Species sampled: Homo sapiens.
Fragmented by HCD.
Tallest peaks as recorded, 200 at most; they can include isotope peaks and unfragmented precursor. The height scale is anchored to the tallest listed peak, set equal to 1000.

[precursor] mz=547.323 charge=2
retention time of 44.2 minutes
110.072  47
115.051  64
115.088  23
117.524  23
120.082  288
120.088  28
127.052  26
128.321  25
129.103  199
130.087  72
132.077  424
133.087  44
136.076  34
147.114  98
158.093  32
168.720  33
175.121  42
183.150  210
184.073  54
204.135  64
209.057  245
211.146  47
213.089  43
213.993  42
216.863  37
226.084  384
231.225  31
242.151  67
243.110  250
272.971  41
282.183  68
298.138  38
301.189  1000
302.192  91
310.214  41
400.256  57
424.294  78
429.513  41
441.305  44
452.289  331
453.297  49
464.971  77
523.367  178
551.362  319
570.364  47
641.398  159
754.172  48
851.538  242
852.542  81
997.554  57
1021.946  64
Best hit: NQPLAGLVPGK [99%]
Mods: none
Chemical formula: C49H84N14O14
Calculated mass: 1092.6291 Da
Bond coverage: 7 of 10
Organism: Homo sapiens
Neutral mass: 1092.631 Da
Order not fixed by the main ion series: N1-Q2, P3-L4, G6-L7
Ion assignments:
  129.103 y1-H2O
  130.087 y1-NH3
  147.114 y1
  183.150 internal PL-CO
  204.135 y2
  211.146 internal PL
  226.084 b2-NH3
  242.151 internal LAG
  243.110 b2
  282.183 internal PLA
  301.189 y3
  302.192 y3 isotope
  310.214 internal LVP
  400.256 y4
  452.289 internal PLAGL
  551.362 internal PLAGLV
  570.364 y6
  641.398 y7
  851.538 y9
  852.542 y9 isotope